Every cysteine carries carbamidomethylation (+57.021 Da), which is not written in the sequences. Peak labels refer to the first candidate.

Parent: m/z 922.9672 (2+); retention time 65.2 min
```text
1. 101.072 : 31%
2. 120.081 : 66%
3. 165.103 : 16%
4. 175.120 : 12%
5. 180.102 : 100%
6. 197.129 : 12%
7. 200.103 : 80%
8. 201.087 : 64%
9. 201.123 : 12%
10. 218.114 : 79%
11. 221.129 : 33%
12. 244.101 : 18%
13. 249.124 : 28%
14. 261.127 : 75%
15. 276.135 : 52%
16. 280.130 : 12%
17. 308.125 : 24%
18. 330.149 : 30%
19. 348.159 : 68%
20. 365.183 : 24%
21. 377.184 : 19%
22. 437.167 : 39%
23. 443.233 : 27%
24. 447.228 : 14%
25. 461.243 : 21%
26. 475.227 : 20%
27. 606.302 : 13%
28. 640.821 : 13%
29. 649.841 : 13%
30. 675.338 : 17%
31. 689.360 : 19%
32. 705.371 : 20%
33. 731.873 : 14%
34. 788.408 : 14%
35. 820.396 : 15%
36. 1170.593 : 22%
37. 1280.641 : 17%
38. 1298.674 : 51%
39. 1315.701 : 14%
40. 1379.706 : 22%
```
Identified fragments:
y2-H2O: 200.103
y2: 218.114
b2: 261.127
b3: 348.159
immonium F: 120.081
y2-NH3: 201.087
internal FQ: 276.135
internal TF-CO: 221.129
immonium Q: 101.072
b3-H2O: 330.149
internal TF: 249.124
b4-H2O: 443.233
y3: 365.183
b13: 1379.706
y11: 1170.593
b4: 461.243
internal TFQ: 377.184
b12: 1280.641
b6: 675.338
internal M(+15.99)SLV: 447.228
b13-CH4SO: 1315.701
b14-H2O^2: 731.873
b12^2: 640.821
internal PNHSGL: 606.302
b2-CH4SO: 197.129
internal SL: 201.123
Assignment: IM(+15.99)SLVDPNHSGLVTFQA
Match confidence: 0.99
PTMs: oxidation on M2; Chemical formula: C81H129N21O26S; Bonds covered: 8 of 16; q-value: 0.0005; Source protein: Alpha-actinin-4 (ACTN4, O43707); Neutral mass: 1843.920 Da; Peptide ends: one end was not made by the enzyme

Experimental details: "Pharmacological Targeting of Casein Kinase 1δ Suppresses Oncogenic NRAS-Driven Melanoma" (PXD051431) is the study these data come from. The sample derives from Homo sapiens. Recorded for this sample: strain: SK-MEL-103; material: cells; treatment: bait: FLAG-S-NRAS Q61R; extract: tandem affinity purification (anti-FLAG then S-protein). Cleavage enzyme: trypsin. Recorded with HCD fragmentation (instrument: Q Exactive).